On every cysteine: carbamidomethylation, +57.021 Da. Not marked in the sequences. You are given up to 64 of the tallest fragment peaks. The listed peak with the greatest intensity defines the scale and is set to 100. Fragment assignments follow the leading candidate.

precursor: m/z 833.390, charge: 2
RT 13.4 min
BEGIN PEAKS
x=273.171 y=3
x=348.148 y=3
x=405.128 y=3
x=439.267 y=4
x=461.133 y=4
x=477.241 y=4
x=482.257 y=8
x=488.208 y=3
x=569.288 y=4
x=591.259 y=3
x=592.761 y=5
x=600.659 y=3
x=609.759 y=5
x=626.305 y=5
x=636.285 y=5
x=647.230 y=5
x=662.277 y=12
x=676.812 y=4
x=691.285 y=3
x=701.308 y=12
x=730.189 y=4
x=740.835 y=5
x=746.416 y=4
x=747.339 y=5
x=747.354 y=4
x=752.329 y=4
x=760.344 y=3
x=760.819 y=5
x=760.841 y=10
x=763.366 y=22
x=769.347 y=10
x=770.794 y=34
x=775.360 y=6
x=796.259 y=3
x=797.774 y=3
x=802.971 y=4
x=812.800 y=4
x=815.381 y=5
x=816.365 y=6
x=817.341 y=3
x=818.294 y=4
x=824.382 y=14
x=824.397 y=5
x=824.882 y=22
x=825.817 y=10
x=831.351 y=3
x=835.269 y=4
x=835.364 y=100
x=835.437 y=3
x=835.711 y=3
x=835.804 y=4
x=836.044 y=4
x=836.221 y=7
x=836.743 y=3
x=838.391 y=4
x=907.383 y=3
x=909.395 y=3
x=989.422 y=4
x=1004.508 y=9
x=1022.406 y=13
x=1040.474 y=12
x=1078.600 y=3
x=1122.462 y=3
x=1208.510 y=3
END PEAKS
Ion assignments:
- y4, 482.257
- y5 +S, 569.288
- y6 +G, 626.305
- y7 +H, 763.366
- y9 +LQ, 1004.508
- y13^2+, 740.835
- y14^2+ +G, 769.347
- b6, 662.277
- b7 +L, 775.360
- b9 +QH, 1040.474
- b12^2+ +GSS, 636.285
- b14^2+ +FT, 760.344
- b13-NH3^2+, 701.308
- prec-H2O^2+, 824.382
- prec-NH3^2+, 824.882
First choice: KGETMDLQHGSSFTK
Confidence: 0.99
Other possibilities: -
Share of listed intensity explained: 30%
Cleavages seen: 10 of 14
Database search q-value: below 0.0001
Observed mass: 1664.765 Da
Termini: one end was not made by the enzyme
Order not fixed by the main ion series: E3-D6, F13-T14

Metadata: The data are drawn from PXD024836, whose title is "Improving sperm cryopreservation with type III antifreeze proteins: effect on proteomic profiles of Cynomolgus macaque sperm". Sample details: organism: Macaca fascicularis; material: sperm. Proteins were digested with trypsin. Spectrometer: timsTOF Pro.